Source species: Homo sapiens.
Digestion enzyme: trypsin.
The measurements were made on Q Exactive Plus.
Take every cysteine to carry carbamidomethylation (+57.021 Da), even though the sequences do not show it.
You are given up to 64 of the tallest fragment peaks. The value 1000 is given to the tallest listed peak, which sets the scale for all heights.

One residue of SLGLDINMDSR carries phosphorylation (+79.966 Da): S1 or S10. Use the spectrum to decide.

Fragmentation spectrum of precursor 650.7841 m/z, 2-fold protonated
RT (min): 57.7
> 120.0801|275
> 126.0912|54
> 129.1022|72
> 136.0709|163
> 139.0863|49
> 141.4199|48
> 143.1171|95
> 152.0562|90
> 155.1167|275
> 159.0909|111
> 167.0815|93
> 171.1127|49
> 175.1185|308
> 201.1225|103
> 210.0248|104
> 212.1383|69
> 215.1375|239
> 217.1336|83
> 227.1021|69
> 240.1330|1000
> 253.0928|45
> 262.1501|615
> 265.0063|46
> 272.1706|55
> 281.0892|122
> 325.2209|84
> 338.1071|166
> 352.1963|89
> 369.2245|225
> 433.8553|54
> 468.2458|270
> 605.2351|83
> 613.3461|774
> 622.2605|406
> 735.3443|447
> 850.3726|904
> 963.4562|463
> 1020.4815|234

With the modification at S1, the peptide reads S[Phospho]LGLDINMDSR. A fit to y2 at 262.1501, y7 at 850.3726 and y8 at 963.4562 is obtained with S1 and not with S10.

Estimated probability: 99%
Peaks accounted for: y1 175.1185 | y2 262.1501 | y5 622.2605 | y6 735.3443 | y7 850.3726 | y8 963.4562 | y9 1020.4815 | b2 281.0892 | b3 338.1071 | y5-NH3 605.2351 | b3-H3PO4 240.1330 | b5-H3PO4 468.2458 | a2 253.0928 | LG-CO internal 143.1171 | LG internal 171.1127